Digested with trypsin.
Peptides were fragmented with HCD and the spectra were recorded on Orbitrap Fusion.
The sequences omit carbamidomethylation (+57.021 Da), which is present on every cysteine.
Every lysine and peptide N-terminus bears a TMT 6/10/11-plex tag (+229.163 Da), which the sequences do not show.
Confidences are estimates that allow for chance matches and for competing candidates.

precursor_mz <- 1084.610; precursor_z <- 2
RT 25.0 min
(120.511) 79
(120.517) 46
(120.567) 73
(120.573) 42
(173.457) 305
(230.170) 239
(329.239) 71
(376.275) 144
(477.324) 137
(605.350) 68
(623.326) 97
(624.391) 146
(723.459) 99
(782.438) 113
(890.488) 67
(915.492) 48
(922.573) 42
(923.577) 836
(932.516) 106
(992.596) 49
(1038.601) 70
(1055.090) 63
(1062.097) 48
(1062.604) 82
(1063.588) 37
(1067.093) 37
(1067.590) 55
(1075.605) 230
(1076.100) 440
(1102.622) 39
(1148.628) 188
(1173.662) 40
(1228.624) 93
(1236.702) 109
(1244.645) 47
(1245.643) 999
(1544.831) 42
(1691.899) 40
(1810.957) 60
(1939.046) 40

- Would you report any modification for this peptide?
  Yes, it is modified: deamidation on N9.

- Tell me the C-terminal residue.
  K = lysine.

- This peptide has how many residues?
  15 residues.

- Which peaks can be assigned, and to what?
  - 376.275: y1
- 477.324: y2
- 624.391: y3
- 723.459: y4
- 923.577: y6
- 1038.601: y7
- 1236.702: y9
- 782.438: y12++
- 329.239: b1
- 605.350: b3
- 932.516: b6
- 1245.643: b9
- 623.326: b9++
- 1544.831: b12
- 1691.899: b13
- 915.492: b6-NH3
- 1228.624: b9-NH3
- 1075.605: prec-H2O++
- 1076.100: prec-NH3++
- 230.170: tag ion

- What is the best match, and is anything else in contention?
  VFEGNRPTN[Deamidated]SIVFTK (confidence 0.99)

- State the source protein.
  Glucose-6-phosphate isomerase (GPI, P06744), residues 467 to 481.

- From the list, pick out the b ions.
  b1, b3, b6, b9, b12 and b13.